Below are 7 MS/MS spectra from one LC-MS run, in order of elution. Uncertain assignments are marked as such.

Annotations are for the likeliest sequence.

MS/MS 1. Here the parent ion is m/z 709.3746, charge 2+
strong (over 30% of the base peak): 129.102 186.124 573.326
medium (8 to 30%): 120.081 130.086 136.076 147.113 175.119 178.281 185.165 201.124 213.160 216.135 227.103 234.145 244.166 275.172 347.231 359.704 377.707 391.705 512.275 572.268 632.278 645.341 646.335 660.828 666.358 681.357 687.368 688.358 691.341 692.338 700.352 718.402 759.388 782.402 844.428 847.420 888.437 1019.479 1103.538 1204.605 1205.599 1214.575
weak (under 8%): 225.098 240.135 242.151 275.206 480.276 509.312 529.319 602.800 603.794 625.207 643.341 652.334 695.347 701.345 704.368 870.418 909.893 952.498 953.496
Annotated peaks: [(129.102, "y1-H2O"), (130.086, "y1-NH3"), (147.113, "y1"), (185.165, "a2"), (213.160, "b2"), (216.135, "y2-H2O"), (234.145, "y2"), (347.231, "y3"), (529.319, "b5"), (573.326, "y5"), (602.800, "y11++"), (652.334, "y12++"), (688.358, "y6"), (759.388, "y7"), (844.428, "b8"), (870.418, "y8-H2O"), (888.437, "y8"), (1019.479, "y9"), (1204.605, "y11"), (1205.599, "y11 isotope")]
Candidates, best first:
1. IVGKMEADPELSK with an M+1 precursor | 0.99
Precursor neutral mass: 1416.735 Da (M+1 peak)

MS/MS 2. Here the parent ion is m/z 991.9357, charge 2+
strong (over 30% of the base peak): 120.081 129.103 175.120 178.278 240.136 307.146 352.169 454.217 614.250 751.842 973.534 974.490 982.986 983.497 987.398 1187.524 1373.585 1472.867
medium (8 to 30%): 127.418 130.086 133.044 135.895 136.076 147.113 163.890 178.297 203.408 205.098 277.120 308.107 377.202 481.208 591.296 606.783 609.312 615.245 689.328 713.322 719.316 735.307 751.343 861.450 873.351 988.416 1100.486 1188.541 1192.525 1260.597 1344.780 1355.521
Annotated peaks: [(120.081, "immonium F"), (129.103, "y1-H2O"), (130.086, "y1-NH3"), (133.044, "immonium C(cam)"), (147.113, "y1"), (205.098, "b2"), (277.120, "int(FE)"), (307.146, "y2"), (352.169, "b3"), (454.217, "y3"), (481.208, "b4"), (591.296, "b5-H2O"), (609.312, "b5"), (614.250, "y4"), (713.322, "y5"), (751.343, "y12++"), (751.842, "y12++ isotope"), (873.351, "y6"), (987.398, "y7"), (1100.486, "y8"), (1187.524, "y9"), (1373.585, "y11")]
Candidates, best first:
1. FGFEKGESINC(+57.02)VC(+57.02)FC(+57.02)K with an M+1 precursor | 0.99
Precursor neutral mass: 1981.857 Da (M+1 peak)

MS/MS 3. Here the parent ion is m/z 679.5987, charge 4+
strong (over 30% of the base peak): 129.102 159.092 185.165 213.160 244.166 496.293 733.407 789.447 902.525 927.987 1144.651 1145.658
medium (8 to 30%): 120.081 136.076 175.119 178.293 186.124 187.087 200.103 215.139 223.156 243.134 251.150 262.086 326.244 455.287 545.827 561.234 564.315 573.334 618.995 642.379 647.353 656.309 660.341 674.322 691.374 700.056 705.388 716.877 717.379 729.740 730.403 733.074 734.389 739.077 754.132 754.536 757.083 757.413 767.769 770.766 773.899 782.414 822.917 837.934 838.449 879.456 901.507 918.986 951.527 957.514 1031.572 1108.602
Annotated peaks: [(120.081, "immonium F"), (129.102, "y1-H2O"), (159.092, "immonium W"), (262.086, "b2"), (561.234, "b5"), (618.995, "y16+++"), (656.309, "b6-H2O"), (674.322, "b6"), (757.413, "y6"), (822.917, "y14++"), (879.456, "y15++"), (918.986, "y16-H2O++"), (927.987, "y16++"), (957.514, "y8")]
Candidates, best first:
1. C(+57.02)TLADIWPLGKTWSQEATSFFKK with an M+1 precursor | 0.90
Precursor neutral mass: 2714.366 Da (M+1 peak)

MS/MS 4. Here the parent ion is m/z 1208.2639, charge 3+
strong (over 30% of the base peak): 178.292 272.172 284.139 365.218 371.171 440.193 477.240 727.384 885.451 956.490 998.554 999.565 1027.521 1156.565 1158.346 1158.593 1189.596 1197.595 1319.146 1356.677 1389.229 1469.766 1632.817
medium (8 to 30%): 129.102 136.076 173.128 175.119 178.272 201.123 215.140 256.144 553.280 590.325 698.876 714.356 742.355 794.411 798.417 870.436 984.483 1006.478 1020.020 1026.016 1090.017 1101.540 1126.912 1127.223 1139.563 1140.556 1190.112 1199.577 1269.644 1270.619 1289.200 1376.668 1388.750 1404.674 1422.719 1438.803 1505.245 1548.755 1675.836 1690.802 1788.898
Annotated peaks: [(136.076, "immonium Y"), (175.119, "y1"), (215.140, "a2"), (371.171, "int(PWS)"), (477.240, "y5"), (590.325, "y6"), (727.384, "y7"), (798.417, "y8"), (870.436, "b8"), (885.451, "y9"), (956.490, "y10"), (984.483, "b9"), (1027.521, "y11"), (1090.017, "y21++"), (1139.563, "y22++"), (1156.565, "y12"), (1269.644, "y13"), (1270.619, "y24++"), (1319.146, "y25++"), (1356.677, "y14"), (1404.674, "y27++"), (1469.766, "y15"), (1632.817, "y16"), (1788.898, "y18")]
Candidates, best first:
1. EIPWSSIGNPYVVEC(+57.02)TGVYLSIEAASAHISSGAR with an M+2 precursor | 0.98
Precursor neutral mass: 3621.770 Da (M+2 peak)

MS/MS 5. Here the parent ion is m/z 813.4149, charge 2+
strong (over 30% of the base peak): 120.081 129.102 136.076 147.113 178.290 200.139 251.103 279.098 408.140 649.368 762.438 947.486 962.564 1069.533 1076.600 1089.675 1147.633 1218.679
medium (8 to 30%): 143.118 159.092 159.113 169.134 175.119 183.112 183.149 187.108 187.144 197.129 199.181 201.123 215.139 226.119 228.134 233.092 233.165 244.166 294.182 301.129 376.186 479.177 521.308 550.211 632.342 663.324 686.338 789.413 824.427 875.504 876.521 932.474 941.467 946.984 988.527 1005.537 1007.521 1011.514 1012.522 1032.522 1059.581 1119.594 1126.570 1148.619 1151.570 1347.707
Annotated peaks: [(120.081, "immonium F"), (129.102, "y1-H2O"), (136.076, "immonium Y"), (147.113, "y1"), (183.112, "int(SL-H2O)"), (200.139, "int(NL-CO)"), (201.123, "int(SL)"), (228.134, "int(NL)"), (251.103, "a2"), (279.098, "b2"), (294.182, "y2"), (408.140, "b3"), (479.177, "b4"), (521.308, "y4"), (550.211, "b5"), (632.342, "y5-NH3"), (649.368, "y5"), (762.438, "y6"), (962.564, "y8"), (1059.581, "y9-NH3"), (1076.600, "y9"), (1147.633, "y10"), (1218.679, "y11"), (1347.707, "y12")]
Candidates, best first:
1. N(+0.98)YEAANSLIQNLFK | 0.95
Precursor neutral mass: 1624.815 Da

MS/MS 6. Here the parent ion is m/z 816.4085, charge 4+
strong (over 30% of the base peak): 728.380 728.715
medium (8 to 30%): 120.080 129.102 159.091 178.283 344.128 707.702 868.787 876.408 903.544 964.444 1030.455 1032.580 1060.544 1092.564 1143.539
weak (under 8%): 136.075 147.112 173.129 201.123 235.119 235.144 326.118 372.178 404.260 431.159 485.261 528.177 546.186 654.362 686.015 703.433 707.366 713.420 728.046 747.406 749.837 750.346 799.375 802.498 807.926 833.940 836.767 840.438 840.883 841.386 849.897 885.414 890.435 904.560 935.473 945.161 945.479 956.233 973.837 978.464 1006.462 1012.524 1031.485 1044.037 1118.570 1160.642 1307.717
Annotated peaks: [(120.080, "immonium F"), (129.102, "y1-H2O"), (147.112, "y1"), (159.091, "immonium W"), (173.129, "int(SL-CO)"), (201.123, "int(SL)"), (235.119, "int(PH)"), (326.118, "b3-H2O"), (344.128, "b3"), (372.178, "int(PHH)"), (431.159, "b4"), (485.261, "int(IPHH)"), (528.177, "b5-H2O"), (546.186, "b5"), (654.362, "y11++"), (703.433, "y6"), (707.366, "y18+++"), (707.702, "y18+++ isotope"), (747.406, "y12++"), (749.837, "b13++"), (799.375, "b14++"), (802.498, "y7"), (840.883, "b15-H2O++"), (841.386, "b15-H2O++ isotope"), (849.897, "b15++"), (868.787, "y22+++"), (876.408, "b16-H2O++"), (885.414, "b16++"), (903.544, "y8"), (973.837, "y25+++"), (978.464, "b17++"), (1030.455, "b9"), (1032.580, "y9"), (1060.544, "y18++"), (1143.539, "b10"), (1160.642, "y10"), (1307.717, "y11")]
Candidates, best first:
1. C(+39.99)SLSDIPHHIPEEVTAWFQETVLDKSLK | 0.70
Precursor neutral mass: 3261.605 Da

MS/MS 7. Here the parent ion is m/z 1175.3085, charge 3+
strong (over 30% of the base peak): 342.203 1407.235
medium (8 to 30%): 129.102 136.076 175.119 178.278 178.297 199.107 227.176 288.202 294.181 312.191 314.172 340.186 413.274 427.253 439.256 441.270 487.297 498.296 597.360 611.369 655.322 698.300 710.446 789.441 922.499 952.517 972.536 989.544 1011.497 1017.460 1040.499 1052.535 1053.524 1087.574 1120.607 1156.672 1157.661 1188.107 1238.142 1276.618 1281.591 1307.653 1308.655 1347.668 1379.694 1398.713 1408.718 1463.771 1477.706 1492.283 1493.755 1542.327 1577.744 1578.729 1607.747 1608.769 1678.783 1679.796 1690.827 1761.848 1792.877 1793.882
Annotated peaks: [(175.119, "y1"), (227.176, "b2"), (288.202, "y2"), (340.186, "int(LPE)"), (342.203, "b3"), (413.274, "a4"), (427.253, "int(LDVV)"), (439.256, "int(PELV)"), (441.270, "b4"), (597.360, "b6"), (710.446, "b7"), (972.536, "y8-NH3"), (989.544, "y8"), (1188.107, "y22++"), (1276.618, "y11"), (1347.668, "y12"), (1398.713, "y26-NH3++"), (1407.235, "y26++"), (1463.771, "y27++"), (1492.283, "y28++"), (1577.744, "y14"), (1690.827, "y15"), (1761.848, "y16")]
Candidates, best first:
1. LLDVVGLPELVIQLATSAITEAGDDWKSQATLR with an M+1 precursor | 0.90
Precursor neutral mass: 3522.904 Da (M+1 peak)

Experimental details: Sample organism: Mus musculus. The study asks how the NMD endonuclease SMG6 acts in male germ cells and whether it links to the chromatoid body and the piRNA pathway. Testis lysates from adult mice were immunoprecipitated with anti-SMG6, anti-SMG7 or rabbit IgG control, and the bound proteins were identified by mass spectrometry. Sample details: material: chromatoid body from testis; genotype: control (Smg6 floxed, Ngn3-Cre negative); extract: DDX4 immunoprecipitation (chromatoid body isolation). Enzyme: trypsin. Instrument used: LTQ Orbitrap Elite. Fragmentation used: HCD.